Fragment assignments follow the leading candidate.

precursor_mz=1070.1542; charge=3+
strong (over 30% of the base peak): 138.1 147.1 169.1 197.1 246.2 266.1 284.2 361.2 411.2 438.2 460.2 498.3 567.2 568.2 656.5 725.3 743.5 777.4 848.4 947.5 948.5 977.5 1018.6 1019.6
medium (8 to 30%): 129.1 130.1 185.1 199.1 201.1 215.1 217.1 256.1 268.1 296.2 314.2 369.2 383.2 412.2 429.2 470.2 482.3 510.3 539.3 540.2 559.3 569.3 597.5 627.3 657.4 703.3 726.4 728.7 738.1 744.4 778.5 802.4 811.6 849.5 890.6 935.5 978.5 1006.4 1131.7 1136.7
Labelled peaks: 129.1 = y1-H2O, 130.1 = y1-NH3, 147.1 = y1, 246.2 = y2, 256.1 = b3, 361.2 = y3, 460.2 = y4, 559.3 = y5, 656.5 = y6, 657.4 = y6 isotope, 725.3 = b8, 743.5 = y7, 744.4 = y7 isotope, 890.6 = y8 or b18-H3PO4^2+, 935.5 = b10, 947.5 = y9, 948.5 = y9 isotope, 1006.4 = b11, 1018.6 = y10, 1019.6 = y10 isotope, 1131.7 = y11
Candidate: SAPPAGDEPLAETES[+79.9663]ESEAELAGFSPVVDVK, probability 40% / SAPPAGDEPLAETESES[+79.9663]EAELAGFSPVVDVK, probability 30% / SAPPAGDEPLAET[+79.9663]ESESEAELAGFSPVVDVK, probability 30%
Localization is not certain.
Precursor neutral mass: 3207.441 Da

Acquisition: The sample derives from Mus musculus. Mass spectrometer used: Orbitrap Fusion Lumos. Low-resolution MS/MS; allow 0.5 m/z on fragment masses.